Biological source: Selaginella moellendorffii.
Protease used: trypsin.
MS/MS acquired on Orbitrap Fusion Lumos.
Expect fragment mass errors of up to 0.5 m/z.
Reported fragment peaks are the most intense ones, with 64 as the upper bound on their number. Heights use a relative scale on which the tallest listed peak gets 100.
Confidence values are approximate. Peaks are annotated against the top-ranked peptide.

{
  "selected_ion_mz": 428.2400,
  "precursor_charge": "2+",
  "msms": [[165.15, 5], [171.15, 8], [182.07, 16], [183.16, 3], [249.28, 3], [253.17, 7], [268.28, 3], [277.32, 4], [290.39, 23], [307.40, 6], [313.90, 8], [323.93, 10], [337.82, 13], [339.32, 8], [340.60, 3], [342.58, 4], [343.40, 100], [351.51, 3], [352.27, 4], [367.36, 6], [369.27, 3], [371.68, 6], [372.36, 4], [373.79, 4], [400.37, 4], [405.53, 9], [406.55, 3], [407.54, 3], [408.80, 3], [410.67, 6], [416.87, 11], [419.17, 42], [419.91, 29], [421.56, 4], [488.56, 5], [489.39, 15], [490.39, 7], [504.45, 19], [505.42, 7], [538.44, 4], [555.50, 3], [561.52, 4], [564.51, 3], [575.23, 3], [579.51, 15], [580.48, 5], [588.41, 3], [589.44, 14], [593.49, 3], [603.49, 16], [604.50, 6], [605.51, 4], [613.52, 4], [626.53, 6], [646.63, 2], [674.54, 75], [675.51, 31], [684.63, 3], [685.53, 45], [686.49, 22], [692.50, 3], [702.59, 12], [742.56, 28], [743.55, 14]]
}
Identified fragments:
182.07: y1
253.17: y2
352.27: y3
489.39: y4
588.41: y5
685.53: y6
343.40: y6²⁺
742.56: y7
171.15: b2
268.28: b3
367.36: b4
504.45: b5
603.49: b6
674.54: b7
337.82: b7²⁺
339.32: a4
419.17: precursor-H2O²⁺
505.42: b5+i
604.50: b6+i
675.51: b7+i
686.49: y6+i
743.55: y7+i
Proposed peptide: LGPVHVAY
Estimated confidence: very strong
Next best: n/a
Modified residues: none
Chemical formula: C41H62N10O10
Theoretical neutral mass: 854.4650 Da
Precursor error: +0.5 ppm
Intensity explained: 65%
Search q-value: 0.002
Protein match: Lipoxygenase (LOX10, D8R2L2)
Position in protein: 813-820
Protein's organism: Selaginella moellendorffii
Peptide ends: one end was not made by the enzyme
Order not fixed by the main ion series: none